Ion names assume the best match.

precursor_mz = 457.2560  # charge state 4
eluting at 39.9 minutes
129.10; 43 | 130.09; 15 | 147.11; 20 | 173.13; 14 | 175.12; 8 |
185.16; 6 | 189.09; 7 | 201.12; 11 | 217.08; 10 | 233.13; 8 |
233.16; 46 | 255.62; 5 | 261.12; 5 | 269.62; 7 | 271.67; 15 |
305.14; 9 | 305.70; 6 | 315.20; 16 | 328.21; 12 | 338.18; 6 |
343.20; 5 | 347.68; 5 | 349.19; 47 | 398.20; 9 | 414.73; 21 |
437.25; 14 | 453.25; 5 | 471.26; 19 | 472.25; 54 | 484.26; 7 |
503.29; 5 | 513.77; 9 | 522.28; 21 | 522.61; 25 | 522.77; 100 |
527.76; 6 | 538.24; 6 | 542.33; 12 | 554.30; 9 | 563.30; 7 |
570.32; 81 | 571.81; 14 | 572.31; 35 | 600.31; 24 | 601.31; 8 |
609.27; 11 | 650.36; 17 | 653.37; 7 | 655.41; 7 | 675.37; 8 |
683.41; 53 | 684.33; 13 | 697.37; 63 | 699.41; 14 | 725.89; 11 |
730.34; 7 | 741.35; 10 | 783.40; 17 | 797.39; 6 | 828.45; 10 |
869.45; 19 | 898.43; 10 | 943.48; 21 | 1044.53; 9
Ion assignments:
* 129.10 = y1-H2O
* 130.09 = y1-NH3
* 147.11 = y1
* 189.09 = int(TN(deam)-CO)
* 201.12 = y2-NH3
* 217.08 = int(TN(deam))
* 315.20 = y3
* 343.20 = int(KDV)
* 414.73 = y7++
* 453.25 = b5-H2O
* 471.26 = b5
* 472.25 = y8++
* 513.77 = y9-H2O++
* 522.77 = y9++
* 542.33 = a6
* 563.30 = y10-H2O++
* 570.32 = b6
* 572.31 = y10++
* 655.41 = a7
* 683.41 = b7
* 699.41 = y6
* 828.45 = y7
* 943.48 = y8
* 1044.53 = y9
Best hit: GGIKDVLVTN(deam)EVREPAK
Estimated probability: 99%
Elemental formula: C79H136N22O27
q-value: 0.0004
Protein match: 3-hydroxy-D-aspartate aldolase (bhcC, A1B8Z1)
Protein's organism: Paracoccus denitrificans
Order not shown by the fragments: G1-D5, V12-E14, P15-A16

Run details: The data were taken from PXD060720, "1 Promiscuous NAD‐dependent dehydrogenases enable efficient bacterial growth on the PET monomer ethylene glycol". Sample organism: Paracoccus denitrificans SD1. Experimental condition: material: cells. Cleavage enzyme: trypsin. The peptide ions were fragmented by HCD; the mass spectrometer was Orbitrap Exploris 480.